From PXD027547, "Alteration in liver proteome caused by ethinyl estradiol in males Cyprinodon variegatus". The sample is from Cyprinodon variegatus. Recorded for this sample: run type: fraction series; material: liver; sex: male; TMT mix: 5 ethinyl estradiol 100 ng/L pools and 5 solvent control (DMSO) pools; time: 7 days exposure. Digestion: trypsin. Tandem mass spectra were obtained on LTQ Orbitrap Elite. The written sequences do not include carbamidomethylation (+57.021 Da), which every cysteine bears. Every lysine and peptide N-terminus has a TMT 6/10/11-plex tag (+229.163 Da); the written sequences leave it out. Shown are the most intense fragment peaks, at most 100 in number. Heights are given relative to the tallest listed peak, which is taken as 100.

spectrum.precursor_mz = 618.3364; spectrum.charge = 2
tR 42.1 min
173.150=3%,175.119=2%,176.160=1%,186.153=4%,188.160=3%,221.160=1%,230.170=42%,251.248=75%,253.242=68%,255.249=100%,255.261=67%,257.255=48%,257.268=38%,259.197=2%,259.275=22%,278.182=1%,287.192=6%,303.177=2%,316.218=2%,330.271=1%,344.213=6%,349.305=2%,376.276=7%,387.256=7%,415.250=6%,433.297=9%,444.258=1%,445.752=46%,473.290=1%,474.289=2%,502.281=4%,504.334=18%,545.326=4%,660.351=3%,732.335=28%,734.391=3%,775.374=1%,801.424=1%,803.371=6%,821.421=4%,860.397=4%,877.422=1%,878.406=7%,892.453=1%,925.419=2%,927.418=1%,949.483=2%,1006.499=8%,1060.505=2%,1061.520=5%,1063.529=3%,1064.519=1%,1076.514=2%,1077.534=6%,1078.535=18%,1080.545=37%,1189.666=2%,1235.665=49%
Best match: GGASDDAGK
Est. probability: 0.90
Modified residues: only the fixed ones | Formula: C45[13C]8H88N12[15N]2O19 | Error: +1.9 ppm | Share of listed intensity explained: 26% | Bonds covered: 7 of 8 | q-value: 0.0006 | Order not fixed by the main ion series: none
Peaks accounted for: y1 +K at 376.276, y2 +G at 433.297, y3 +A at 504.334, y5 +DD at 734.391, y6 +S at 821.421, y7 +A at 892.453, y8 +G at 949.483, b1 +G at 287.192, b2 +G at 344.213, b3 +A at 415.250, b4 +S at 502.281, b6 +DD at 732.335, b7 +A at 803.371, b8 +G at 860.397, a1 at 259.197, a2 at 316.218, a3 at 387.256, a4 at 474.289, a7 at 775.374, prec at 1235.665, whole tag at 230.170